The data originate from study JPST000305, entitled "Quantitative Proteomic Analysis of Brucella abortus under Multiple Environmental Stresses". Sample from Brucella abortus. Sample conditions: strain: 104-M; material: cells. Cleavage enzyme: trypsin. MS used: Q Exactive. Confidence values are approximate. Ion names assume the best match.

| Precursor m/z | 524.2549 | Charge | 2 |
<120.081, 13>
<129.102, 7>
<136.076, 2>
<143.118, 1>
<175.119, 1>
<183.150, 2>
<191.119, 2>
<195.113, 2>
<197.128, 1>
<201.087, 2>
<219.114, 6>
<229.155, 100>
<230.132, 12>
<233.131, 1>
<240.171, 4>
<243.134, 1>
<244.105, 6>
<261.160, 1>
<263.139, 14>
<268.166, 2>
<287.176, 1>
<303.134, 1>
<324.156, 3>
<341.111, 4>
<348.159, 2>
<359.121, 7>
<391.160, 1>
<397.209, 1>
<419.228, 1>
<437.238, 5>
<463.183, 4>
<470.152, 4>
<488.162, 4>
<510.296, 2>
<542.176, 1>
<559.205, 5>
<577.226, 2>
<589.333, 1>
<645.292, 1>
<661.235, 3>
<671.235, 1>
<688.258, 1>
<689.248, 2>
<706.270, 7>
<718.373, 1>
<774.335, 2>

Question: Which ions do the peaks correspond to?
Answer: 229.155: y(2) +PL, 219.114: b(2) +FA, 348.159: b(3) +E, 463.183: b(4) +D, 577.226: b(5) +N, 706.270: b(6) +E, 688.258: b(6)-H2O, 689.248: b(6)-NH3, 191.119: a(2), 201.087: int AE, 243.134: int EI, 341.111: int EDN-H2O, 359.121: int EDN, 488.162: int EDNE, 120.081: imm F

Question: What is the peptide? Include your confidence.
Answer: FAEDNEIPL
Estimated probability: 0.99
Competing matches: none

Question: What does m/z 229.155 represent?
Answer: Identity of m/z 229.155: y(2) - the last 2 residues (PL), charge 1+.

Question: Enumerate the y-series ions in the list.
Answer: y2.

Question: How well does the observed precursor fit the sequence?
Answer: The error is +3.1 ppm, given a calculated m/z of 524.2533.